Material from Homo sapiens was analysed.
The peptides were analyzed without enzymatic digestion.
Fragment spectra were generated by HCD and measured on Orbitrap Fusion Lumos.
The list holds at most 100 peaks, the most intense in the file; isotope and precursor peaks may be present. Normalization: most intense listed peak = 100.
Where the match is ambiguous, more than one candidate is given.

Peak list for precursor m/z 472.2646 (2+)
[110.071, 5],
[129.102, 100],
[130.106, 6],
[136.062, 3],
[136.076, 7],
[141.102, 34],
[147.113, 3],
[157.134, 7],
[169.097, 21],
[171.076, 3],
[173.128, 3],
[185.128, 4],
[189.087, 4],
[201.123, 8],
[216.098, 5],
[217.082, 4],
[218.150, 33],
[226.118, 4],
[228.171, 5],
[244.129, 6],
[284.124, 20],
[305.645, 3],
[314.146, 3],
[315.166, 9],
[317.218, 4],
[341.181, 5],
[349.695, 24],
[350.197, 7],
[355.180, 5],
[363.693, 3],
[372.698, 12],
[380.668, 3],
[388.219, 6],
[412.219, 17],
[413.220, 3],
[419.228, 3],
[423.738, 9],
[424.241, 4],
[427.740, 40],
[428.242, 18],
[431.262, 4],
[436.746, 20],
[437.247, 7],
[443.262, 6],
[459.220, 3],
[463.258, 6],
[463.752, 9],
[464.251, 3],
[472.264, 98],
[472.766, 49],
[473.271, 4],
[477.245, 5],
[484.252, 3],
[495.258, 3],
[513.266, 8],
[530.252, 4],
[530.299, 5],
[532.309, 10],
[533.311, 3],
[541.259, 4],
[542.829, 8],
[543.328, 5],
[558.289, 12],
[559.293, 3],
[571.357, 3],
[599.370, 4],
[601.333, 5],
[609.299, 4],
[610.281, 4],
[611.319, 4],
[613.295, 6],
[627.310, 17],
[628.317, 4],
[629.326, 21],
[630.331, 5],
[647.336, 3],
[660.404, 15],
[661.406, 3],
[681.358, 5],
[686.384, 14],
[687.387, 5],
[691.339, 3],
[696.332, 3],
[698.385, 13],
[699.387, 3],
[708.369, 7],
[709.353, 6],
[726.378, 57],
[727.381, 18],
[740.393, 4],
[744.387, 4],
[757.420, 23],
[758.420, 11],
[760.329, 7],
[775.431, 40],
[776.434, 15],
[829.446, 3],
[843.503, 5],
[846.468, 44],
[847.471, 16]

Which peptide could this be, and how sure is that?
PADKTNVKA, probability 0.99

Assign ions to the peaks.
141.102 is a2, 169.097 is b2, 201.123 is y2-NH3, 216.098 is int(TN), 218.150 is y2, 228.171 is int(VK), 244.129 is int(DK), 284.124 is b3, 305.645 is b6-NH3++, 315.166 is int(ADK), 317.218 is y3, 355.180 is b7-NH3++, 363.693 is b7++, 388.219 is y7++, 412.219 is b4, 413.220 is b4 M+1, 419.228 is b8-NH3++, 423.738 is y8++, 424.241 is y8++ M+1, 427.740 is b8++, 428.242 is b8++ M+1, 431.262 is y4, 443.262 is int(KTNV), 459.220 is int(DKTN), 463.258 is precursor-H2O++, 463.752 is precursor-NH3++, 464.251 is precursor-NH3++ M+1, 472.264 is precursor++, 472.766 is precursor++ M+1, 473.271 is precursor++ M+2, 495.258 is b5-H2O, 513.266 is b5, 532.309 is y5, 533.311 is y5 M+1, 609.299 is b6-H2O, 610.281 is b6-NH3, 627.310 is b6, 628.317 is b6 M+1, 660.404 is y6, 661.406 is y6 M+1, 698.385 is a7, 699.387 is a7 M+1, 708.369 is b7-H2O, 709.353 is b7-NH3, 726.378 is b7, 727.381 is b7 M+1, 757.420 is y7-H2O, 758.420 is y7-H2O M+1, 775.431 is y7, 776.434 is y7 M+1, 829.446 is y8-NH3, 846.468 is y8, 847.471 is y8 M+1